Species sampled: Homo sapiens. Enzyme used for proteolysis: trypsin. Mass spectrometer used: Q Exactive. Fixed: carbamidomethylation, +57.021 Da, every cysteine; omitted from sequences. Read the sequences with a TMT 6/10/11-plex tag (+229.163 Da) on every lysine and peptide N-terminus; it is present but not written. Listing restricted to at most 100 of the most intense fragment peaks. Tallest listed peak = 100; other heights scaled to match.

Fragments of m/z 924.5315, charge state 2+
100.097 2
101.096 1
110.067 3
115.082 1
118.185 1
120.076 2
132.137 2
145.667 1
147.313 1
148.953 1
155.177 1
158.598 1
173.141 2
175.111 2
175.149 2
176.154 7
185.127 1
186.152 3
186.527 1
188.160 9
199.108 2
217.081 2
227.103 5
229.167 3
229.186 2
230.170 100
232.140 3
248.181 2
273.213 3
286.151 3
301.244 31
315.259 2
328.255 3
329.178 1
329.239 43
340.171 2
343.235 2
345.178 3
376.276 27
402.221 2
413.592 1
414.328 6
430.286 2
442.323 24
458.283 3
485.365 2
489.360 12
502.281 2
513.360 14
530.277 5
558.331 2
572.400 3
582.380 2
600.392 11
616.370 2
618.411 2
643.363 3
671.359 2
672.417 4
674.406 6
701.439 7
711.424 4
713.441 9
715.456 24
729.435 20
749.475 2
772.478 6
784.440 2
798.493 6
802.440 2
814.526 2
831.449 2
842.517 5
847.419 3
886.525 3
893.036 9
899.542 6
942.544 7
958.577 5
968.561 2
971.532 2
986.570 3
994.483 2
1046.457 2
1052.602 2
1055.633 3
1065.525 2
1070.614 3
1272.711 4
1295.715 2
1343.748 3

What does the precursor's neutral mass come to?
Taking the proton mass 1.00728 off the m/z and then multiplying by 2 gives 1847.048 Da.

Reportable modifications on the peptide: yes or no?
Yes, this peptide has oxidation on M9.

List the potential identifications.
VIASELGSM(ox)PELK, probability 0.99

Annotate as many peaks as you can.
tag ion = 230.170 | b1 = 329.239 | a1 = 301.244 | y1 = 376.276 | b2 = 442.323 | y4 = 715.456 | b5 = 729.435 | b3 = 513.360 | y2 = 489.360 | b4 = 600.392 | y7-CH4SO = 942.544 | a5 = 701.439 | b7 = 899.542 | y5-CH4SO = 798.493 | a2 = 414.328 | internal PE = 227.103 | b6 = 842.517 | a8 = 958.577 | b5-H2O = 711.424 | y8-CH4SO = 1055.633 | b8 = 986.570 | a4 = 572.400 | b4-H2O = 582.380 | a3 = 485.365 | b8-H2O = 968.561 | internal PE-CO = 199.108 | a6 = 814.526 | internal SE = 217.081 | internal IA = 185.127

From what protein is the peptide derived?
Leucine--tRNA ligase, cytoplasmic (LARS1, Q9P2J5), residues 971 to 983.

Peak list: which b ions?
b1, b2, b3, b4, b5, b6, b7 and b8.

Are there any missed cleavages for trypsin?
It has none.

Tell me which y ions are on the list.
y1, y2 and y4.